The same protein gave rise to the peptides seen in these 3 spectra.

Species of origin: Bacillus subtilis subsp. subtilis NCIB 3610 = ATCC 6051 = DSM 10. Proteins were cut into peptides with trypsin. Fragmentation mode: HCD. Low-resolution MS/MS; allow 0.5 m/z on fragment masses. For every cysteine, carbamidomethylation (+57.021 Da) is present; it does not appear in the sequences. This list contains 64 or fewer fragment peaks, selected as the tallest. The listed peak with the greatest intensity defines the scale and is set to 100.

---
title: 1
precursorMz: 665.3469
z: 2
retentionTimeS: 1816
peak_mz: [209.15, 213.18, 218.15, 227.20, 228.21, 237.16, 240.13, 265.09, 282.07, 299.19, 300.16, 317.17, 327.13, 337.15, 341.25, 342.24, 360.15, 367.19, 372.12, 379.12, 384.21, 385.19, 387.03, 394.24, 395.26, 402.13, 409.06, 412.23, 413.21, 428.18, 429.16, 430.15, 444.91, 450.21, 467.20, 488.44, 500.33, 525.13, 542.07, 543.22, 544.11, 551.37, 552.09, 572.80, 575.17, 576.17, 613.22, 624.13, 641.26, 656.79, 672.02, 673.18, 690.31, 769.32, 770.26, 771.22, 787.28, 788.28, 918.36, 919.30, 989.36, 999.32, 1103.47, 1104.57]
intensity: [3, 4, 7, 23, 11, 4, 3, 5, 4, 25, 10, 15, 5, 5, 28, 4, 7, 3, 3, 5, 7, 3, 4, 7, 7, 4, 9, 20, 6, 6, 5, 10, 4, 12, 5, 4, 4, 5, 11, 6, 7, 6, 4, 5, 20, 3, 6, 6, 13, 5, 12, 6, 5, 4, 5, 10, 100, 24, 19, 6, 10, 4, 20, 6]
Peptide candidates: {"ILNAMPDSQNVK": "99%"}
Peak labels: 360.15 is y3; 575.17 is y5; 690.31 is y6; 787.28 is y7; 918.36 is y8; 989.36 is y9; 1103.47 is y10; 227.20 is b2; 341.25 is b3; 412.23 is b4; 769.32 is y7-18; 770.26 is y7-17; 209.15 is b2-18; 525.13 is b5-18; 384.21 is a4; 413.21 is b4+i; 576.17 is y5+i; 788.28 is y7+i; 919.30 is y8+i; 1104.57 is y10+i

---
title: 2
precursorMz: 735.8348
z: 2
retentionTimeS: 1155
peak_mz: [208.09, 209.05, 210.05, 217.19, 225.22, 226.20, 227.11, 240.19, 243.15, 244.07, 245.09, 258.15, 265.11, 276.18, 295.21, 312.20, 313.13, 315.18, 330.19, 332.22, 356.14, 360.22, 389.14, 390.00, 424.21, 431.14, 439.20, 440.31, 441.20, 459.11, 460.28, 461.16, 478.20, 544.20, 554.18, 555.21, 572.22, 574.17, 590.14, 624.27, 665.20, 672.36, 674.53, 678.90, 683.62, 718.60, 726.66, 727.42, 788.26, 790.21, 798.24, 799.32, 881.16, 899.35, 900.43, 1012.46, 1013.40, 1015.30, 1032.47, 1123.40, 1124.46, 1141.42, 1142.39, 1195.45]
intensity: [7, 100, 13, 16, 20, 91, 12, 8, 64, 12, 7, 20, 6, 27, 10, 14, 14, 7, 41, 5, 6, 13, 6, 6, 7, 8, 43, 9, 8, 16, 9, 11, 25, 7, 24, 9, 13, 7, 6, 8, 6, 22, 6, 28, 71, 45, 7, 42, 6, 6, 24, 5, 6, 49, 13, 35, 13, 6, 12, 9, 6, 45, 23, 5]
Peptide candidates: {"NKSELTDEDYEK": "99%"}
Peak labels: 276.18 is y2; 439.20 is y3; 554.18 is y4; 798.24 is y6; 899.35 is y7; 1012.46 is y8; 1141.42 is y9; 678.90 is y11^2; 243.15 is b2; 330.19 is b3; 459.11 is b4; 572.22 is b5; 788.26 is b7; 1032.47 is b9; 1195.45 is b10; 258.15 is y2-18; 665.20 is y5-18; 1123.40 is y9-18; 225.22 is b2-18; 226.20 is b2-17; 312.20 is b3-18; 1015.30 is b9-17; 431.14 is a4; 544.20 is a5; 440.31 is y3+i; 799.32 is y6+i; 1013.40 is y8+i; 1142.39 is y9+i

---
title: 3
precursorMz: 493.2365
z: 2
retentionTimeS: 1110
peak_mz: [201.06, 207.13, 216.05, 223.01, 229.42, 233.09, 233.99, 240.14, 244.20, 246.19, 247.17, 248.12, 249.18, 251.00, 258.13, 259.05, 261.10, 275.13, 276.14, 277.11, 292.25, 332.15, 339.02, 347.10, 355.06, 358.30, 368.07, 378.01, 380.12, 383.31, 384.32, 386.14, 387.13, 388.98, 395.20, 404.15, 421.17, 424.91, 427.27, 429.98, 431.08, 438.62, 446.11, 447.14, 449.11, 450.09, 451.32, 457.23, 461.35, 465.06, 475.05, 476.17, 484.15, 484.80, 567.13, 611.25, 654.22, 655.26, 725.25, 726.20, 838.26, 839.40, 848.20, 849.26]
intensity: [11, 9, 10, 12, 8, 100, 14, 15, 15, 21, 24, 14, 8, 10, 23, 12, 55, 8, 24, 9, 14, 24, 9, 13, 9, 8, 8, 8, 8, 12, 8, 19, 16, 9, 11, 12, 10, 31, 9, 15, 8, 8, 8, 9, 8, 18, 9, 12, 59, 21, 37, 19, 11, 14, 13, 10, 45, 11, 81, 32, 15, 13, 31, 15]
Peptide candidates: {"M(ox)LASYQEK": "99%"}
Peak labels: 276.14 is y2; 404.15 is y3; 567.13 is y4; 654.22 is y5; 725.25 is y6; 838.26 is y7; 261.10 is b2; 332.15 is b3; 258.13 is y2-18; 386.14 is y3-18; 233.09 is a2; 484.15 is p-18^2; 655.26 is y5+i; 726.20 is y6+i

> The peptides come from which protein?
Chaperone protein HtpG (htpG, P46208).

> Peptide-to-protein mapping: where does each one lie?
NKSELTDEDYEK (242-253), MLASYQEK (474-481), ILNAMPDSQNVK (553-564).

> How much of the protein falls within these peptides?
32 of the 626 residues, or 5%.